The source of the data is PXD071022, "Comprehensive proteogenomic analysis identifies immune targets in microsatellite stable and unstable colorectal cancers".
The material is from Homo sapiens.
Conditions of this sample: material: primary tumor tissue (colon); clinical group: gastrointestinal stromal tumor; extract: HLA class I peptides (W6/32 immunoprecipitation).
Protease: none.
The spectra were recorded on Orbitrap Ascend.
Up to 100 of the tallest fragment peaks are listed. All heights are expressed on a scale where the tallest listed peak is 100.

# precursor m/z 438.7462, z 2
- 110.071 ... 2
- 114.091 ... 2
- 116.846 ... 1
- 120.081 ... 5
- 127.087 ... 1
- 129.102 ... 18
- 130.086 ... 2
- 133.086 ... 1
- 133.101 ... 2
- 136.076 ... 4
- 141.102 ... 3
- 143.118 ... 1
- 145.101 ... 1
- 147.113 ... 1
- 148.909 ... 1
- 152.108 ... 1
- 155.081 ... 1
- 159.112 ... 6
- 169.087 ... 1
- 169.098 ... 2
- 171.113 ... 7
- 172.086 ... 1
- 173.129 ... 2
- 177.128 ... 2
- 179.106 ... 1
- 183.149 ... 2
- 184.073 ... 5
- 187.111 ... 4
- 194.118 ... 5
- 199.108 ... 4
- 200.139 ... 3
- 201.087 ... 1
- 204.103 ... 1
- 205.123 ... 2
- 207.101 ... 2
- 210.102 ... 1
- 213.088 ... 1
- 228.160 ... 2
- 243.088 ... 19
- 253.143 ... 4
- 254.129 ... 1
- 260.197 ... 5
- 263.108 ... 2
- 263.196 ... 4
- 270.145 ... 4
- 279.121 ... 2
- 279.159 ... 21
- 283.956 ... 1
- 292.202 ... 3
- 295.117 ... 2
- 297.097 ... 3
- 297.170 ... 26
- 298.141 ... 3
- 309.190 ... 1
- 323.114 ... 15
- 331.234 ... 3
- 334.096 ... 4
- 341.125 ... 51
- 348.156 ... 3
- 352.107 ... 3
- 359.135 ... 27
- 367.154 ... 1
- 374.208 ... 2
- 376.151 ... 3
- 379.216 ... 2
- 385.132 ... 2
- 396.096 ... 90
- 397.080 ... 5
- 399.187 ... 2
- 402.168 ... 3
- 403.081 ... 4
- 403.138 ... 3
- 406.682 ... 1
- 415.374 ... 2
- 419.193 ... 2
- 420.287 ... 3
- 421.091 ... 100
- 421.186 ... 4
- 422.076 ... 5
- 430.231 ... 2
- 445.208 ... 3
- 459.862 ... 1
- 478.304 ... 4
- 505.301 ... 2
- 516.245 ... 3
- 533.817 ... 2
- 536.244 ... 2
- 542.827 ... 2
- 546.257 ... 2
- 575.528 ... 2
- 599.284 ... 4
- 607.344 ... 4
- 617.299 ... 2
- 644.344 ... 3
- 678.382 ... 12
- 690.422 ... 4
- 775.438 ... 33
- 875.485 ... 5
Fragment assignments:
  114.091 y1-H2O
  120.081 Imm-F
  171.113 a2
  199.108 b2
  260.197 y2
  270.145 b3
  331.234 y3
  379.216 y7-H2O++
  399.187 b4
  430.231 prec-NH3++
  478.304 y4
  546.257 b5
  599.284 b6-H2O
  607.344 y5
  617.299 b6
  678.382 y6
  775.438 y7
Assignment: TPAEFAKL [0.99]
Modifications: none | Theoretical neutral mass: 875.4753 Da | Protein match: DNA-directed RNA polymerase III subunit RPC2 (POLR3B, Q9NW08) | Taxon: Homo sapiens | Measured neutral mass: 875.478 Da